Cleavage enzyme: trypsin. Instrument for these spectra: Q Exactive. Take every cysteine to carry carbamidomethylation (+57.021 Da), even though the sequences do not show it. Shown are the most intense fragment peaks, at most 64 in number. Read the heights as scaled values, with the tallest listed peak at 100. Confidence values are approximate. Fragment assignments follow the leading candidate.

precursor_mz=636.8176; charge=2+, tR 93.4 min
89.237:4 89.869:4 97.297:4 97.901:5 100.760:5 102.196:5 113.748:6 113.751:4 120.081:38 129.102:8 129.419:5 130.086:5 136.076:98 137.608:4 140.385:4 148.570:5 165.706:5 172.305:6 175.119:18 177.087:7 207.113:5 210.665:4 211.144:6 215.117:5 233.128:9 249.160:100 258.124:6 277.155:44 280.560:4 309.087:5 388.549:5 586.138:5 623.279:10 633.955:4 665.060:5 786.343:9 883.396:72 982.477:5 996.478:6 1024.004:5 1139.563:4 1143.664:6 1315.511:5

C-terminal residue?
That is arginine (R).

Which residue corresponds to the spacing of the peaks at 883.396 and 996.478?
Gap: 113.082 | Match: leucine or isoleucine (L/I) | Residue mass: 113.084

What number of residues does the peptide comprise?
9 residues.

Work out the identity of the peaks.
175.12	y1 +R
623.28	y4 +WMM
786.34	y5 +Y
883.40	y6 +P
996.48	y7 +L
277.16	b2 +IY
249.16	a2
211.14	int(LP)
136.08	imm(Y)

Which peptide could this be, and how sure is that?
IYLPYWMMR
Match confidence: 0.99
Could also be: n/a